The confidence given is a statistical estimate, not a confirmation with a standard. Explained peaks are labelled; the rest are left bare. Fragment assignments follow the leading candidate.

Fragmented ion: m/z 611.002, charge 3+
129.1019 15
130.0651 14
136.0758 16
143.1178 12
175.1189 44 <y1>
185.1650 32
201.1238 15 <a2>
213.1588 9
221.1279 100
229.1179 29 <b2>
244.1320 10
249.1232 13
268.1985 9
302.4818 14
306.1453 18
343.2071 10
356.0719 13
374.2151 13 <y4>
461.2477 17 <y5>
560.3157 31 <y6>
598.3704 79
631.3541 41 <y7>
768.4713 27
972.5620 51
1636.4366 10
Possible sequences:
1) VETATIAATAATVAVSAAGR: 90%
Formula: C77H135N23O28 | Theoretical neutral mass: 1829.9847 Da | Matched intensity: 29% | Bond coverage: 6 of 19 | Neutral mass: 1829.984 Da | Residues whose order the peaks leave open: V1-E2, T3-V13, A17-G19
Probable second peptide in the scan: TFGFGIPVVQR [z=2] - b2 249.12, b3 306.15, y5 598.37, y7 768.47, y9 972.56

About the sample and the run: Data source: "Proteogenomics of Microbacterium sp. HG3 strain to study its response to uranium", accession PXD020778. Sample origin: Microbacterium sp. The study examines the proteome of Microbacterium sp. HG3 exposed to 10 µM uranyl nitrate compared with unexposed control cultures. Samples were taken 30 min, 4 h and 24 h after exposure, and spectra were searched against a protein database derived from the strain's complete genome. The sample: strain: HG3. Digest: trypsin. The mass spectrometer used for acquisition was Q Exactive HF.